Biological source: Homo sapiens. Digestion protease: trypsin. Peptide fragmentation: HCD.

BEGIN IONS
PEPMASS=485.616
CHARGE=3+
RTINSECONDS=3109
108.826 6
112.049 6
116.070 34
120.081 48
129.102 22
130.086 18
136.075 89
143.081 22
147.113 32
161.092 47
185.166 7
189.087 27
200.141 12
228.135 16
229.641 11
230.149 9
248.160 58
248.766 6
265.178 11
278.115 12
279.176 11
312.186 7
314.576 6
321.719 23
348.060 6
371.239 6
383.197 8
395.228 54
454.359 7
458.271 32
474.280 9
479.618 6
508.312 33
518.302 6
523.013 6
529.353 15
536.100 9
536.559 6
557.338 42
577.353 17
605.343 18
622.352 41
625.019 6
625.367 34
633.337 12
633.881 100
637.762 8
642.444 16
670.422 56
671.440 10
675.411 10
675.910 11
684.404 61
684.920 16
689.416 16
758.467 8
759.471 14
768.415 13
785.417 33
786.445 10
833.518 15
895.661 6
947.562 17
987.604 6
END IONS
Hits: {"STLRVLYNLFTK": "confident, 99%"}
Chemical formula: C68H111N17O18 | Explained intensity: 71% | Cleavages seen: 10 of 11 | Measured neutral mass: 1453.826 Da
Assigned peaks:
- 147.113: y(1)
- 248.160: y(2)
- 395.228: y(3)
- 508.312: y(4)
- 622.352: y(5)
- 785.417: y(6)
- 633.881: y(10)^2
- 684.404: y(11)^2
- 189.087: b(2)
- 458.271: b(4)
- 229.641: b(4)^2
- 557.338: b(5)
- 279.176: b(5)^2
- 670.422: b(6)
- 129.102: y(1)-18
- 130.086: y(1)-17
- 230.149: y(2)-18
- 116.070: y(2)-17^2
- 625.367: y(10)-17^2
- 161.092: a(2)
- 479.618: precursor-18^3
- 200.141: internal NL-28
- 228.135: internal NL
- 278.115: internal YN
- 371.239: internal TLR
- 120.081: imm. F
- 136.075: imm. Y